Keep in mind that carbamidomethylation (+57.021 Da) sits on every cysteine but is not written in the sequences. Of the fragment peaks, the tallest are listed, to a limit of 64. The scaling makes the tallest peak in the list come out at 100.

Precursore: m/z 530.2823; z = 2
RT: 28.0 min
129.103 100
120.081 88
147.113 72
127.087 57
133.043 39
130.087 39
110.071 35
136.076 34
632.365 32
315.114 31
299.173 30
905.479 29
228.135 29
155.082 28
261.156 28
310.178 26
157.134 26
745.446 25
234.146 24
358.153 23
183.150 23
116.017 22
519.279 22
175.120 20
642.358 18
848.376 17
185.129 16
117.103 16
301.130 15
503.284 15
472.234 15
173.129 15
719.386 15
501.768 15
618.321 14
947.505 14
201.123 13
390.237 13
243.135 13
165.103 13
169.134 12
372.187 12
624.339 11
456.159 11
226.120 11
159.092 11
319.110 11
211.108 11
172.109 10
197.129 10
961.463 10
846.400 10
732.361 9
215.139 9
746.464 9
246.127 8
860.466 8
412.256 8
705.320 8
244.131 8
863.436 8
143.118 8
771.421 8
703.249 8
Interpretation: GPCLIEGVSK (very likely); or GPCIIEGVSK (long shot)
PTMs: only the fixed ones
Molecular formula: C45H78N12O15S
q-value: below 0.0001
Residues whose order the peaks leave open: G7-V8
Fragment assignments under the best match: 147.11 -> y1; 234.15 -> y2; 390.24 -> y4; 519.28 -> y5; 632.37 -> y6; 745.45 -> y7; 905.48 -> y8; 501.77 -> y9^2; 155.08 -> b2; 315.11 -> b3; 129.10 -> y1-18; 130.09 -> y1-17; 127.09 -> a2; 226.12 -> GVS-18 internal; 244.13 -> GVS internal; 133.04 -> imm C(cam)

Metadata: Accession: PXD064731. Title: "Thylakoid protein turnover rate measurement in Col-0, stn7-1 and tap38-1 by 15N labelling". Species sampled: Arabidopsis thaliana. Experimental condition: strain: Col-0; genotype: wild type; treatment: 15N metabolic labelling. Cleavage enzyme: trypsin. The measurements used Orbitrap Exploris 240 as the mass spectrometer and HCD for fragmentation.